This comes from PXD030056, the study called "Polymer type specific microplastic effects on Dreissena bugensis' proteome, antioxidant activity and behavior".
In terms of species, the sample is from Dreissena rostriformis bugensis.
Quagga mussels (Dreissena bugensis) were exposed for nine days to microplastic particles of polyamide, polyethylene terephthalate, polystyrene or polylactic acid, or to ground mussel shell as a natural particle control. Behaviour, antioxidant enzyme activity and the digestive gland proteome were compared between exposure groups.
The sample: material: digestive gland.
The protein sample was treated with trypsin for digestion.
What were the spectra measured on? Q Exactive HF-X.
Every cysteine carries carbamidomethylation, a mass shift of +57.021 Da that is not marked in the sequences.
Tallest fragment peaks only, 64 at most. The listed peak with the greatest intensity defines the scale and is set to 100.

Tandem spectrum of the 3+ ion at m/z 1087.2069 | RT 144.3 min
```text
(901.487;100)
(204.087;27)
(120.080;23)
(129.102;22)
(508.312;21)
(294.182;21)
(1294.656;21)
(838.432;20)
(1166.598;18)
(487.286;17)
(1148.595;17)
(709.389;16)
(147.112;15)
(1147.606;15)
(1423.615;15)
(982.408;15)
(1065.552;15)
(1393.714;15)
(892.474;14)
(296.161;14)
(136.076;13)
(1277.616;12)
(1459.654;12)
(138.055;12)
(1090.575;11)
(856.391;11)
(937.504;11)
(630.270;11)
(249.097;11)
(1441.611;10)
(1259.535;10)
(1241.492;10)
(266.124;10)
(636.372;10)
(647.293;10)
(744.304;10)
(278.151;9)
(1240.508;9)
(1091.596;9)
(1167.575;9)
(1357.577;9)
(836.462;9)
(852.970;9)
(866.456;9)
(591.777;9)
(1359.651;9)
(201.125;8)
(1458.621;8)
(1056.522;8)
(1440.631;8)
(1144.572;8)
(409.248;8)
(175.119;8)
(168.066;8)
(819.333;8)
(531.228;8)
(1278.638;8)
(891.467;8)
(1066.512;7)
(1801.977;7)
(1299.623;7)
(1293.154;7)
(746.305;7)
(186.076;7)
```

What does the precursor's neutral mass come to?
3258.599 Da, calculated as (m/z − 1.00728) × 3.

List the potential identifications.
EHYFANGYFEVTPPTLVQTQVEGGSTLFK (99%)

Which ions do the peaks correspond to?
y17++ (901.49), immonium F (120.08), y1-H2O (129.10), y4 (508.31), y2 (294.18), y12 (1294.66), y8 (838.43), y11 (1166.60), y11-H2O (1148.60), y7 (709.39), y1 (147.11), b8 (982.41), y10 (1065.55), y13 (1393.71), y17-H2O++ (892.47), int(TPP) (296.16), immonium Y (136.08), y12-NH3 (1277.62), y9 (937.50), b5-H2O (630.27), b2-H2O (249.10), b12-NH3 (1441.61), b10-NH3 (1241.49), int(PPTLVQ) (636.37), b6-H2O (744.30), int(TPP-H2O) (278.15), b10-H2O (1240.51), b11 (1357.58), y16++ (852.97), int(VT) (201.13), b12 (1458.62), b12-H2O (1440.63), b7 (819.33), y17 (1801.98)